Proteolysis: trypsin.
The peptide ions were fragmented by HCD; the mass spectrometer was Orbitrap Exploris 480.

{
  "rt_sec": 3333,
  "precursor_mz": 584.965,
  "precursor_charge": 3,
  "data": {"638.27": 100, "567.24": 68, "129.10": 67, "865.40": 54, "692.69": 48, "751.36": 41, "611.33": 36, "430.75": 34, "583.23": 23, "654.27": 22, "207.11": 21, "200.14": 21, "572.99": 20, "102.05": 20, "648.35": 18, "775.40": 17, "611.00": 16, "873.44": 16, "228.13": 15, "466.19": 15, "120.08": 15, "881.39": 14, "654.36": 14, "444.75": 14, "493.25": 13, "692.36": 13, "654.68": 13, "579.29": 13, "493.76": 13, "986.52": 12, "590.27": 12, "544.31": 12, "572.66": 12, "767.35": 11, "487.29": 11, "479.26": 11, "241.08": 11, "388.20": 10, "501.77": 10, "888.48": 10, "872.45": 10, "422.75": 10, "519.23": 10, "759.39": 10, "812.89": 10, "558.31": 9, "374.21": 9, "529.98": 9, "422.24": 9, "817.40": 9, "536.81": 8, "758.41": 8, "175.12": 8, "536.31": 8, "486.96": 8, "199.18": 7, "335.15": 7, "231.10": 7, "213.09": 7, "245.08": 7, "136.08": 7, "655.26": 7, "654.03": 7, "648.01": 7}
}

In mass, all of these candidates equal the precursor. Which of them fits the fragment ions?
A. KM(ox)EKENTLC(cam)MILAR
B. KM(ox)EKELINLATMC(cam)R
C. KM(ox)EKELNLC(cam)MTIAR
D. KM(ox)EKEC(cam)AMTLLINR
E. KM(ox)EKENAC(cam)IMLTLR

KM(ox)EKELINLATMC(cam)R (B). Count the b and y ions that match: 2 for A, 14 for B, 6 for C, 3 for D and 2 for E.

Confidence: almost certain, 99%
Fragment assignments:
mz,ion
175.12,y(1)
335.15,y(2)
466.19,y(3)
567.24,y(4)
638.27,y(5)
751.36,y(6)
865.40,y(7)
812.89,y(13)++
775.40,b(6)
388.20,b(6)++
888.48,b(7)
444.75,b(7)++
501.77,b(8)++
558.31,b(9)++
493.25,b(8)-NH3++
579.29,precursor-NH3+++
102.05,imm E